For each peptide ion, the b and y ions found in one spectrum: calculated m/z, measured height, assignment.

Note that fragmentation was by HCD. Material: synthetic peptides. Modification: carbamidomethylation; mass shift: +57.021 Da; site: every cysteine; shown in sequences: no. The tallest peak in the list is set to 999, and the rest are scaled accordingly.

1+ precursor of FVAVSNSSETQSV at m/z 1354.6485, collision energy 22
318.181 (54) [b3];
333.177 (35) [y3];
417.250 (74) [b4];
434.225 (50) [y4];
504.282 (41) [b5];
563.267 (25) [y5];
618.325 (107) [b6];
650.299 (41) [y6];
705.357 (298) [b7];
737.331 (140) [y7];
792.389 (134) [b8];
851.374 (206) [y8];
921.431 (602) [b9];
938.406 (564) [y9];
1022.479 (492) [b10];
1037.475 (263) [y10];
1108.512 (347) [y11];
1150.537 (999) [b11];
1237.570 (644) [b12]

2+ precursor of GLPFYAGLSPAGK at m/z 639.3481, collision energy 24
147.113 (38) [y1];
268.166 (42) [b3];
372.224 (55) [y4];
415.234 (30) [b4];
459.256 (50) [y5];
554.295 (999) [y11²⁺];
578.297 (57) [b5];
629.362 (140) [y7];
649.334 (51) [b6];
700.399 (166) [y8];
863.462 (202) [y9];
1010.531 (46) [y10];
1107.583 (63) [y11]

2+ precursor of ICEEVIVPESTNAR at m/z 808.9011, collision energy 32
175.119 (38) [y1];
246.156 (8) [y2];
274.122 (188) [b2];
360.199 (8) [y3];
387.691 (7) [y7²⁺];
403.165 (101) [b3];
461.247 (9) [y4];
532.207 (152) [b4];
548.279 (99) [y5];
631.276 (173) [b5];
677.321 (17) [y6];
744.360 (53) [b6];
774.374 (999) [y7];
843.428 (10) [b7];
873.442 (443) [y8];
986.527 (480) [y9];
1085.595 (150) [y10];
1214.638 (94) [y11];
1343.680 (141) [y12];
1503.711 (5) [y13]

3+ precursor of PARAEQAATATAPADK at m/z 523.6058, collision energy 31
147.113 (303) [y1];
169.097 (59) [b2];
262.140 (137) [y2];
263.143 (98) [b5²⁺];
325.198 (90) [b3];
327.172 (783) [b6²⁺];
362.690 (948) [b7²⁺];
387.703 (63) [y8²⁺];
398.209 (328) [b8²⁺];
430.230 (999) [y4];
448.733 (318) [b9²⁺];
501.267 (413) [y5];
525.278 (140) [b5];
570.294 (63) [b12²⁺];
602.314 (805) [y6];
653.337 (335) [b6];
654.339 (172) [b14²⁺];
673.352 (739) [y7];
724.374 (597) [b7];
774.399 (809) [y8];
795.411 (474) [b8];
845.436 (150) [y9]

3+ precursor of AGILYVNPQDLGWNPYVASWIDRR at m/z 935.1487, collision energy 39
129.066 (74) [b2];
166.114 (93) [y2²⁺];
175.119 (810) [y1];
242.150 (999) [b3];
331.220 (835) [y2];
355.234 (221) [b4];
631.836 (290) [y10²⁺];
688.857 (140) [y11²⁺];
745.410 (54) [y5];
810.408 (220) [y13²⁺];
866.950 (821) [y14²⁺];
903.480 (65) [y7];
924.463 (146) [y15²⁺];
988.492 (95) [y16²⁺];
1037.019 (513) [y17²⁺];
1071.547 (50) [b10];
1094.040 (162) [y18²⁺];
1143.574 (159) [y19²⁺];
1225.106 (156) [y20²⁺];
1262.664 (117) [y10]

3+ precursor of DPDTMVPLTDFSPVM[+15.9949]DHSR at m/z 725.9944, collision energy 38
175.119 (270) [y1];
213.087 (634) [b2];
262.151 (155) [y2];
328.114 (478) [b3];
380.674 (42) [y6²⁺];
399.210 (999) [y3];
472.716 (97) [y8²⁺];
560.202 (453) [b5];
659.271 (664) [b6];
661.272 (248) [y5];
756.323 (33) [b7];
759.356 (122) [y13²⁺];
760.341 (185) [y6];
857.393 (937) [y7];
944.425 (380) [y8];
1091.494 (182) [y9];
1206.521 (164) [y10];
1307.568 (228) [y11]

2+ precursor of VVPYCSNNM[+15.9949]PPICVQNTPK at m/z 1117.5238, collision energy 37
147.113 (59) [y1];
199.144 (49) [b2];
244.166 (449) [y2];
345.213 (118) [y3];
459.256 (57) [y4];
459.260 (57) [b4];
577.305 (51) [y10²⁺];
587.315 (144) [y5];
686.383 (58) [y6];
846.414 (222) [y7];
1056.551 (174) [y9];
1081.444 (40) [b9];
1153.603 (999) [y10]

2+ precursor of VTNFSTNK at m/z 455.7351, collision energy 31
147.113 (661) [y1];
201.123 (354) [b2];
225.121 (237) [y4²⁺];
261.156 (293) [y2];
315.166 (49) [b3];
362.203 (743) [y3];
406.201 (41) [y7²⁺];
449.235 (539) [y4];
596.304 (579) [y5];
710.347 (999) [y6];
811.394 (901) [y7]